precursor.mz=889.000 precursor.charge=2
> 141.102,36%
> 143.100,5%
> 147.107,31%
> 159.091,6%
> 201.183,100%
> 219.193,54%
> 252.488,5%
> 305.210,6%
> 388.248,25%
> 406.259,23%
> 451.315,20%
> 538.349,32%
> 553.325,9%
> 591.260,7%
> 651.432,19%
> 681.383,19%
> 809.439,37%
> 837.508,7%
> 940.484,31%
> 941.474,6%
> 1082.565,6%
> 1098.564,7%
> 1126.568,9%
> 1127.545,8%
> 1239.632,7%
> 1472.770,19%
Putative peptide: [iTRAQ8plex]-TFQQMWISK[iTRAQ8plex]
Assignment confidence: very strong
Lower-ranked matches: none found
PTMs: an iTRAQ 8-plex tag on the N-terminus and an iTRAQ 8-plex tag on K9
Calculated monoisotopic mass: 1775.9854 Da
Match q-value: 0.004
Taxon: Ctenopharyngodon idella
Residues the ladder does not order: none
Interpreted peaks: b4 at 809.439 | y2 at 538.349 | b5 at 940.484 | b1 at 406.259 | y1 at 451.315 | y3 at 651.432 | b3 at 681.383 | b2 at 553.325 | b6 at 1126.568 | b7 at 1239.632 | y4 at 837.508 | a6 at 1098.564 | intact tag at 305.210 | W immonium at 159.091

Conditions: Digest: trypsin. Spectra were acquired on Q Exactive.